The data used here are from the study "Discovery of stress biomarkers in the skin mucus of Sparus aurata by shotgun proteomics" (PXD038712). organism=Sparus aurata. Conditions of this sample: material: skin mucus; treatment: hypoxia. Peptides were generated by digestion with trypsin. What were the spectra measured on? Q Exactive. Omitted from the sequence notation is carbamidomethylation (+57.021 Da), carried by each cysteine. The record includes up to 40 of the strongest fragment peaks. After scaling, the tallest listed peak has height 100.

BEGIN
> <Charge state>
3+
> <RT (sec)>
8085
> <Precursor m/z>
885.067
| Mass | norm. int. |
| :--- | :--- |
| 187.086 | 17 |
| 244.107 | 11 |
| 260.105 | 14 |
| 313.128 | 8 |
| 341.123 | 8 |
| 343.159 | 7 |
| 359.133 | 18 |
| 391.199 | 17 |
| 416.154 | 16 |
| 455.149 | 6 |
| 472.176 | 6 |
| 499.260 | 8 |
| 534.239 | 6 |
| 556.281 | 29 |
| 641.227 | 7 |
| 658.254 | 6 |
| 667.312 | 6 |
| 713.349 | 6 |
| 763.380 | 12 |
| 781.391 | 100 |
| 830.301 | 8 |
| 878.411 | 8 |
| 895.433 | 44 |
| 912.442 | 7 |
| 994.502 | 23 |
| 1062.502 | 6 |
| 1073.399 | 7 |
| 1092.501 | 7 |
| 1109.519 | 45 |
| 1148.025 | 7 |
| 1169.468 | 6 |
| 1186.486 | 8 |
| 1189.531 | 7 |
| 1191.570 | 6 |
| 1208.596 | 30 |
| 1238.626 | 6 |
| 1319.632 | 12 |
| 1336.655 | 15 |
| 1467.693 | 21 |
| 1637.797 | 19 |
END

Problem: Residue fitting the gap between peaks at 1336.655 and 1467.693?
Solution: The gap is 131.038, which matches methionine (M), residue mass 131.040.

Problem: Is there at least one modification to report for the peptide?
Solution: Negative.

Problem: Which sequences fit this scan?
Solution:
  DGWGDGGNAWGLMQVDVNPQGGGHTK (99%)

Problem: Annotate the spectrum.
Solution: 781.391 y8, 1109.519 y11, 895.433 y9, 1208.596 y12, 556.281 y6, 994.502 y10, 1467.693 y14, 1637.797 y16, 359.133 b3, 391.199 y8²⁺, 416.154 b4, 1336.655 y13, 260.105 MQ internal, 1319.632 y13-NH3, 763.380 y8-H2O, 244.107 GW internal, 878.411 y9-NH3, 1186.486 b12, 499.260 y5, 341.123 b3-H2O, 830.301 b9, 1148.025 y23²⁺, 343.159 QVD internal, 1092.501 y11-NH3, 912.442 y17²⁺, 1073.399 b11, 1169.468 b12-NH3, 534.239 PQGGGH internal, 1191.570 y12-NH3, 667.312 y7-NH3